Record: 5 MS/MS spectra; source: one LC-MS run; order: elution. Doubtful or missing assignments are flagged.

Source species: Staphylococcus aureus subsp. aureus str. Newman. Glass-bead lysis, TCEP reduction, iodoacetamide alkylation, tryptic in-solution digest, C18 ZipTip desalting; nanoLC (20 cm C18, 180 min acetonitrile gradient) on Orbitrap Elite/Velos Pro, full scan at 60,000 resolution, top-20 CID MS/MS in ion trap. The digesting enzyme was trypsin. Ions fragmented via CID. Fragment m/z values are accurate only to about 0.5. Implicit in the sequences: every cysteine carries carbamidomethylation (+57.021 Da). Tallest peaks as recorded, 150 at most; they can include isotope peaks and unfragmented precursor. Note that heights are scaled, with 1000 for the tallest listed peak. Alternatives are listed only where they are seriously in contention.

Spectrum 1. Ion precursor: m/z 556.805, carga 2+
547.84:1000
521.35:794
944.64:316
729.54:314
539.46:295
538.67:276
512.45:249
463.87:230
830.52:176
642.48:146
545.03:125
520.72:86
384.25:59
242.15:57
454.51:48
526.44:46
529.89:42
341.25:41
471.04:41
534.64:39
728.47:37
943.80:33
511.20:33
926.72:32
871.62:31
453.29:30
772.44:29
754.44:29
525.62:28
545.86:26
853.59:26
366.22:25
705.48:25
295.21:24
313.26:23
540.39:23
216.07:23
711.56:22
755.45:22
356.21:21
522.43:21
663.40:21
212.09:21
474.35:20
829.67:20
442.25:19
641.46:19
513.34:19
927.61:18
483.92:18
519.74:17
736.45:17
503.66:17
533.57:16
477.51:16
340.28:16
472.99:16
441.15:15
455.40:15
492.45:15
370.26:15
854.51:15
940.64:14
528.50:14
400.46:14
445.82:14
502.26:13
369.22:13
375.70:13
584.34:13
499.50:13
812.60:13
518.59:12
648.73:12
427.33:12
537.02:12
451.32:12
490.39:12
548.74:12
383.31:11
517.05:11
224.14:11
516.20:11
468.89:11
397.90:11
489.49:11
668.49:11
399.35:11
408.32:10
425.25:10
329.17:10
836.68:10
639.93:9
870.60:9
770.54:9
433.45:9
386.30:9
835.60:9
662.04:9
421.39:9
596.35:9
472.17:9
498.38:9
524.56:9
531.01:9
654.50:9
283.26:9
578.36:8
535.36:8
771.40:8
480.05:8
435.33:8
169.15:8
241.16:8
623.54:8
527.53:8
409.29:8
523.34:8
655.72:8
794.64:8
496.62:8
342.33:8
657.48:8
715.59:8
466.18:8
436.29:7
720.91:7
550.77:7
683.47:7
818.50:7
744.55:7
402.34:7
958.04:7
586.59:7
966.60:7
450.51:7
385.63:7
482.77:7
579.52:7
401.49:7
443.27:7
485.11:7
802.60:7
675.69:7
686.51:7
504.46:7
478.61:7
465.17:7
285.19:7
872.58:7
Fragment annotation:
mz,ion
242.15,y2
341.25,y3
366.22,b4-H2O
384.25,b4
453.29,b5-H2O
454.51,y4
455.40,y4 M+1
463.87,y9-H2O++
512.45,y10-H2O++
521.35,y10++
547.84,precursor-H2O++
642.48,y6
711.56,y7-H2O
729.54,y7
754.44,b8-H2O
772.44,b8
830.52,y8
853.59,b9-H2O
854.51,b9-H2O M+1
871.62,b9
872.58,b9 M+1
926.72,y9-H2O
927.61,y9-H2O M+1
944.64,y9
Peptide call: APNTSSTIVSK(+8) [secure, 99%]
Matched intensity: 61% | Protein's organism: Staphylococcus aureus

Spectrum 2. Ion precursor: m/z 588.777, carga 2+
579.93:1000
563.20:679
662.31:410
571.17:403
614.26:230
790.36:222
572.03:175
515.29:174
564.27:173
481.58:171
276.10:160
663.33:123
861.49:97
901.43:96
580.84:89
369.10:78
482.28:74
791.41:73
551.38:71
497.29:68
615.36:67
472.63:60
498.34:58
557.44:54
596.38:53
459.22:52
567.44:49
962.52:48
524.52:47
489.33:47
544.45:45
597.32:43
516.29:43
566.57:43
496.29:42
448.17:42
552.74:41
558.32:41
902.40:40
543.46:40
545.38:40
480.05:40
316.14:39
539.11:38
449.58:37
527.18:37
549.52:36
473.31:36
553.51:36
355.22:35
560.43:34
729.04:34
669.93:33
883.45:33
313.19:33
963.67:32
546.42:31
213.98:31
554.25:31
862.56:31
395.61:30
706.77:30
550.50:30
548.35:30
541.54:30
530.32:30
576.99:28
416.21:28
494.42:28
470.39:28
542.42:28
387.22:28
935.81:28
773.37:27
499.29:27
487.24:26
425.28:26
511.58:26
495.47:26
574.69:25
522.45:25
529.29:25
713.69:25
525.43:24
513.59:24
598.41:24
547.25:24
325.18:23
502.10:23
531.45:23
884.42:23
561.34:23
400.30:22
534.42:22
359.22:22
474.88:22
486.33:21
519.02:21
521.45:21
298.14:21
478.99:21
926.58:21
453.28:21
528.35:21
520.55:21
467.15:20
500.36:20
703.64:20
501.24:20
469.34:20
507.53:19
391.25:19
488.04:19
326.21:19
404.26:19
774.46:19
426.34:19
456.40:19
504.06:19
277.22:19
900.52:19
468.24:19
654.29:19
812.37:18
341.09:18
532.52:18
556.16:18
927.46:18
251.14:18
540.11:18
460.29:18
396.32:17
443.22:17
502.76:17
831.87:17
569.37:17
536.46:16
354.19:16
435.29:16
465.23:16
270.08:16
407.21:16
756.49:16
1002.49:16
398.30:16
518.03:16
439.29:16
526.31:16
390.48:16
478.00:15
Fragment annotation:
mz,ion
276.10,y2
298.14,b3-H2O
316.14,b3
359.22,a4
387.22,b4
448.17,y4
481.58,y9++
515.29,b5
516.29,b5 M+1
563.20,y5
564.27,y5 M+1
579.93,precursor-H2O++
614.26,b6
615.36,b6 M+1
662.31,y6
663.33,y6 M+1
773.37,y7-NH3
790.36,y7
791.41,y7 M+1
861.49,y8
862.56,y8 M+1
901.43,b9
902.40,b9 M+1
962.52,y9
963.67,y9 M+1
Peptide call: VDTAQVN(deam)GDTR [secure, 98%]
Matched intensity: 50%

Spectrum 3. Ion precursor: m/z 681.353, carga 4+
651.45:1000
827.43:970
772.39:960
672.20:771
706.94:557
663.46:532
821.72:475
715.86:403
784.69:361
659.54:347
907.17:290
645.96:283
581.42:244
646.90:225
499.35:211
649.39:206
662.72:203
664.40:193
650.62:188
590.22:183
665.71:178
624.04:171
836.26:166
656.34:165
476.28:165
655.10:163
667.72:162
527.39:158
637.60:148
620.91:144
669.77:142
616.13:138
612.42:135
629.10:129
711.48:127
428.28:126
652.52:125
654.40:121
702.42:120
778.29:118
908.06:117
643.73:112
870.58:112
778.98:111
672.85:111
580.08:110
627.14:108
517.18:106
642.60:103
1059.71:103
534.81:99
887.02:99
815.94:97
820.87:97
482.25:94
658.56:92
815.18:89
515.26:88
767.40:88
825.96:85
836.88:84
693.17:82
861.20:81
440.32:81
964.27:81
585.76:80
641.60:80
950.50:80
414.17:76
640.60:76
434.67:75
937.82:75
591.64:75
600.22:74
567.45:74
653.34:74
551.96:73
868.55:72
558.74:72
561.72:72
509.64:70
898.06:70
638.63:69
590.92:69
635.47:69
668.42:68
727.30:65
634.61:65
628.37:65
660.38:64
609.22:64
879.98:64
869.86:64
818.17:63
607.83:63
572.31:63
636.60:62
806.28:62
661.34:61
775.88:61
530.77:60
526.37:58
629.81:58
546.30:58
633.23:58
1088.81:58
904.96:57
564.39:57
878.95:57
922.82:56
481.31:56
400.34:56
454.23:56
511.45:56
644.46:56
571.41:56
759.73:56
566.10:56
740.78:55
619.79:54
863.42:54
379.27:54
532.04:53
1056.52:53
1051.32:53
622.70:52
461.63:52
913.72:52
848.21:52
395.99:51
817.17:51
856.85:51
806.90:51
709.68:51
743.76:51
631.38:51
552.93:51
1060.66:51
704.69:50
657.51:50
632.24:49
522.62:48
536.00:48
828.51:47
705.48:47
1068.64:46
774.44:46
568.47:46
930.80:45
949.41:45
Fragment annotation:
mz,ion
379.27,y3
428.28,b4
440.32,b8++
476.28,y4
651.45,y11++ or a6
706.94,y12-H2O++ or b19+++
711.48,b13++
715.86,y12++
772.39,y13++
778.29,b7
827.43,y22+++ or y14-H2O++
868.55,y7
887.02,y15++
950.50,b9
Peptide call: LEQGDK(+8)VTATQIEPAQHYTQPPPR(+10) [secure, 99%]
Matched intensity: 25%

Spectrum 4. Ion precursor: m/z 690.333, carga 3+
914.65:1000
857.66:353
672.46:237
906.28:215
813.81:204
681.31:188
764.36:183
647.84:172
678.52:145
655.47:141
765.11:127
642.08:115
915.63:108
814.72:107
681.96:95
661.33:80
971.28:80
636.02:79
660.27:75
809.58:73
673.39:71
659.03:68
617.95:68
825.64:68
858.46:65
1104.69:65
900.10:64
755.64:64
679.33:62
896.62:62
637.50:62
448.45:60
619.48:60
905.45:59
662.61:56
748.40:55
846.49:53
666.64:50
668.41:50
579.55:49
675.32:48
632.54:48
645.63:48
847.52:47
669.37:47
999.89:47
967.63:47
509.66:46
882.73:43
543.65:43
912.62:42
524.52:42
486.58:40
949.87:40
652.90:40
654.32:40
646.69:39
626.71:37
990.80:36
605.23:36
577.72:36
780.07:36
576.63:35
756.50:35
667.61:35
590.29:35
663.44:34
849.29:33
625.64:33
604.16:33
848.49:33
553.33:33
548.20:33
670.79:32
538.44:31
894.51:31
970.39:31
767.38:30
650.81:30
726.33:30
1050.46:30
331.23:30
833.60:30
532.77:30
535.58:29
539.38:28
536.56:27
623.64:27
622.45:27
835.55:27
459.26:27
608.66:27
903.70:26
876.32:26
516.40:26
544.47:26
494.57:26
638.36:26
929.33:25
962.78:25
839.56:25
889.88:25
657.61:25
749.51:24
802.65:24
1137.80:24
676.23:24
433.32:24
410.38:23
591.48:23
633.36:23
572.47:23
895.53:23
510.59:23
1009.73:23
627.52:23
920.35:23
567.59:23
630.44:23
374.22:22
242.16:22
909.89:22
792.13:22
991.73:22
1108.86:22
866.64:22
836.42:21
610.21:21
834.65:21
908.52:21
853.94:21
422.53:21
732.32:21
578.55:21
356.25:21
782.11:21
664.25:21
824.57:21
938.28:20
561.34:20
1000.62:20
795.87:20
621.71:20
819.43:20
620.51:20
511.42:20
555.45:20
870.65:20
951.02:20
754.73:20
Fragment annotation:
mz,ion
242.16,b3
356.25,b4
548.20,y4
647.84,y17+++
748.40,y6
749.51,y6 M+1
764.36,y13++
813.81,y14++
857.66,y15++
914.65,y16++
Peptide call: AGINSVQELADK(+8)SEADM(ox)MK(+8) [uncertain, 50%] or AGINSVQELADK(+8)SEADMM(ox)K(+8) [uncertain, 45%]
The fragments leave the site open.
Protein's organism: Staphylococcus aureus

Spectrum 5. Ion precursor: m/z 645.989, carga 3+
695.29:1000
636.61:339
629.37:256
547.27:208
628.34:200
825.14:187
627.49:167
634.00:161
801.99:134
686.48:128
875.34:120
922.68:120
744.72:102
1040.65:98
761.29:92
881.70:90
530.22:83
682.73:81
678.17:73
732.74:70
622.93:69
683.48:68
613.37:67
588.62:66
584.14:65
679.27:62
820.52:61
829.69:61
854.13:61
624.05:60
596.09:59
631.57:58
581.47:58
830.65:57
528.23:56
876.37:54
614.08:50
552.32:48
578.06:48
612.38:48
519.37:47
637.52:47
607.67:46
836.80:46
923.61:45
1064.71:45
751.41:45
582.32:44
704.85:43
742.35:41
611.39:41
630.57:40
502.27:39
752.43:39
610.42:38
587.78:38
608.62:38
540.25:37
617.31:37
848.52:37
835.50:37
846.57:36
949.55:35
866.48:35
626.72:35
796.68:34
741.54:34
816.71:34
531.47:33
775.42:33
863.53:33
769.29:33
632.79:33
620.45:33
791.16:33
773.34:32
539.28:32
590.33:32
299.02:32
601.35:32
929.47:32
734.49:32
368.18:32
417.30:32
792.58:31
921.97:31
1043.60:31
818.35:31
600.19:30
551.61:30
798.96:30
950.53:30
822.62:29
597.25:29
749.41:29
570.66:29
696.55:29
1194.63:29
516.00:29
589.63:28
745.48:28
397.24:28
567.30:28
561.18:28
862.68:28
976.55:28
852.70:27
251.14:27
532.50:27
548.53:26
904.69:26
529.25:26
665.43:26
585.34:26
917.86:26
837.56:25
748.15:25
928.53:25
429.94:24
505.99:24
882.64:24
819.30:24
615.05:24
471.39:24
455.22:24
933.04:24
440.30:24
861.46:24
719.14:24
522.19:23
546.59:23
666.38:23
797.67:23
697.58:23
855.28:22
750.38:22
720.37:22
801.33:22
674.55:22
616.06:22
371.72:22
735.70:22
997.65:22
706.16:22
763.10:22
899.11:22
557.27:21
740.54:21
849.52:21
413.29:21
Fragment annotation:
mz,ion
528.23,y4
530.22,b5-NH3
547.27,b5
629.37,y5
686.48,y12-H2O++
695.29,y12++
742.35,y6
744.72,y13++
801.99,y14++
875.34,y15++ or b8-H2O
928.53,y8
1194.63,b11
Peptide call: ADFNVPLK(+8)DGEITNDNR(+10) [secure, 99%]
Matched intensity: 27% | Protein's organism: Staphylococcus aureus